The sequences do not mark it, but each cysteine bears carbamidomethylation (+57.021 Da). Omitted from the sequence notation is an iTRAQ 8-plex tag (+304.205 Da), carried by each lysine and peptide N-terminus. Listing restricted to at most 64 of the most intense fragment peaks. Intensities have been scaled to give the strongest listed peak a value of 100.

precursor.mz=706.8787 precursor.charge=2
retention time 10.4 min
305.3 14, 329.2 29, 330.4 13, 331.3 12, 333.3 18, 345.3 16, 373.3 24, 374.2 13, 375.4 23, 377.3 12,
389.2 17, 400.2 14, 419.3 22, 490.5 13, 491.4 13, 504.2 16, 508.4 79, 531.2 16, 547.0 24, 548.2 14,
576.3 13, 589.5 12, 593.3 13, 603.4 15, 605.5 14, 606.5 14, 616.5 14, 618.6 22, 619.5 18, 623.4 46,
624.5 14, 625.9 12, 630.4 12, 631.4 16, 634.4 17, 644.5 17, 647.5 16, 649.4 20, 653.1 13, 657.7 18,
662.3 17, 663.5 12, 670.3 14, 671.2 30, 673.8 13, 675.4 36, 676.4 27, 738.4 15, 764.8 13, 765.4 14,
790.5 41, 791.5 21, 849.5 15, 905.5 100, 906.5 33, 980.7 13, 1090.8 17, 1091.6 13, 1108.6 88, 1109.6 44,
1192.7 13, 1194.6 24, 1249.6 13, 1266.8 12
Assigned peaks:
m/z 508.4: y2
m/z 623.4: y3
m/z 738.4: y4
m/z 419.3: b1
m/z 675.4: b3
m/z 790.5: b4
m/z 905.5: b5
m/z 849.5: y5-NH3
m/z 647.5: a3
m/z 624.5: y3+i
m/z 791.5: b4+i
m/z 906.5: b5+i
Leading candidate: NQQDDGK (95%)
Mods: only the fixed ones
Elemental formula: C44[13C]14H97N17[15N]2O21
Calculated monoisotopic mass: 1411.7517 Da
Error: -6.2 ppm
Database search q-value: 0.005
Neutral mass: 1411.743 Da
Residues whose order the peaks leave open: G6-K7

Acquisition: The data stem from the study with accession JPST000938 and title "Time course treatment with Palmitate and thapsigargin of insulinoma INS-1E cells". The biological material was derived from Rattus rattus. Experimental condition: material: INS-1E insulinoma cells; strain: INS-1E. Peptides were produced with trypsin as the protease. The peptide ions were fragmented by CID; the mass spectrometer was LTQ Orbitrap Velos. Fragment masses are of low resolution, good to about 0.5 m/z.